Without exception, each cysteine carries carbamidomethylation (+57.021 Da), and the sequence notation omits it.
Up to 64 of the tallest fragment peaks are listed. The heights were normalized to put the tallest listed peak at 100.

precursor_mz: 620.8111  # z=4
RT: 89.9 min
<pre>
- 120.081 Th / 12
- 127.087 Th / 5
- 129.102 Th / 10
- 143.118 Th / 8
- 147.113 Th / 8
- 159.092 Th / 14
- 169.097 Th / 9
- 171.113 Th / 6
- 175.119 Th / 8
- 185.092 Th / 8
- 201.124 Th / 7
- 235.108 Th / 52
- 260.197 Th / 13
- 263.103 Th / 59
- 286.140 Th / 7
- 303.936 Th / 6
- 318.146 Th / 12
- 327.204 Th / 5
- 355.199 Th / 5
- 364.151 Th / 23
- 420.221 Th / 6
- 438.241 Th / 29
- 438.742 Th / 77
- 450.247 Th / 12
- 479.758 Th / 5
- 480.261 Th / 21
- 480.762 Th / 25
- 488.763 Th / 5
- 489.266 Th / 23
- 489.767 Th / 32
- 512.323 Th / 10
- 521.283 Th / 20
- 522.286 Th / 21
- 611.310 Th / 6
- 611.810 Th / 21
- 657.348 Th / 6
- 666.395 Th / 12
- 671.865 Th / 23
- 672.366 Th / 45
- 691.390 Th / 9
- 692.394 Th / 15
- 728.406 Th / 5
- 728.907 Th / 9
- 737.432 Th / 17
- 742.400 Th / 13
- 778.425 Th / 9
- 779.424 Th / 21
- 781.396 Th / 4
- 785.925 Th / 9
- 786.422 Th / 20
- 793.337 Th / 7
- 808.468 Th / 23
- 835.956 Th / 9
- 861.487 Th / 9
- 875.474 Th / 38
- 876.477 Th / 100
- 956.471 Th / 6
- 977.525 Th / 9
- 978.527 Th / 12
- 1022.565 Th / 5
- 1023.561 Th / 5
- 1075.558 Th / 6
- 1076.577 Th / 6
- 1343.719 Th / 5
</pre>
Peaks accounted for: {"immonium W": 159.092, "y1": 175.119, "b5": 480.261, "y11^2": 657.348, "y13^2": 742.400, "y7": 861.487}
Plausible peptides:
  AHALSDESWGLVESHPYLALER	60%
  something else	40%
Observed mass: 2479.215 Da
Looks chimeric with: DFTPSGIAGAFR, 2+, precursor 619.81. Ions: b2 263.103, b3 364.151, y4 450.247, y5 521.283, y7 691.390, y8 778.425, y9 875.474

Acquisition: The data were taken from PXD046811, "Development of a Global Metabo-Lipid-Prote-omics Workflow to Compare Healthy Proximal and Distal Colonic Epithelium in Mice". Derived from Mus musculus. The sample: genotype: wild type; health: healthy. Protein cleavage by trypsin. Instrument used: Q Exactive HF-X. Fragmentation used: HCD.